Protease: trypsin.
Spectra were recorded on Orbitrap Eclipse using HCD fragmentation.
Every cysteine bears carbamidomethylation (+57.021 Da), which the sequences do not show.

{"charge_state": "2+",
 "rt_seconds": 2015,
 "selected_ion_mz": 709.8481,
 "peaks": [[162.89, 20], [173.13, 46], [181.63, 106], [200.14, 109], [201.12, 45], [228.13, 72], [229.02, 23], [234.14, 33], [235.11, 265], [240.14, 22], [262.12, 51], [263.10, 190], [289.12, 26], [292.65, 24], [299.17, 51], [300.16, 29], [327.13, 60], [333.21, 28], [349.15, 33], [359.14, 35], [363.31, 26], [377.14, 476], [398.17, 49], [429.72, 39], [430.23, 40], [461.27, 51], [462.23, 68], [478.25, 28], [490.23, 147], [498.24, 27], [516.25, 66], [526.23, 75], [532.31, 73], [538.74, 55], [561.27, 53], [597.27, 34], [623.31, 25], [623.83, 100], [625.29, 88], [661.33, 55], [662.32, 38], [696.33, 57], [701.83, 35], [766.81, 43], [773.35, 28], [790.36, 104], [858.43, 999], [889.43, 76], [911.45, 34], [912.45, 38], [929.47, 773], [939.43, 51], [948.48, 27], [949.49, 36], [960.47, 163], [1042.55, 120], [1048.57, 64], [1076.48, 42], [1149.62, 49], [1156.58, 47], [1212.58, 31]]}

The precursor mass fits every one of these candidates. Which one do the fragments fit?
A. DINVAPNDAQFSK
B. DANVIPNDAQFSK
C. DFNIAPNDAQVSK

DFNIAPNDAQVSK, option C. Tally of matched b and y ions: 1 for A, 1 for B and 13 for C.

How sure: high
Explained peaks: y2 = 234.14; y3 = 333.21; y4 = 461.27; y5 = 532.31; y8 = 858.43; y8++ = 429.72; y9 = 929.47; y10 = 1042.55; y11 = 1156.58; b2 = 263.10; b3 = 377.14; b4 = 490.23; b5 = 561.27; y9-H2O = 911.45; b3-H2O = 359.14; a2 = 235.11; a3 = 349.15; a4 = 462.23; NI-CO internal = 200.14; NI internal = 228.13; FN internal = 262.12; PND internal = 327.13; PNDAQ internal = 526.23; PNDAQV internal = 625.29; y9-H2O M+1 = 912.45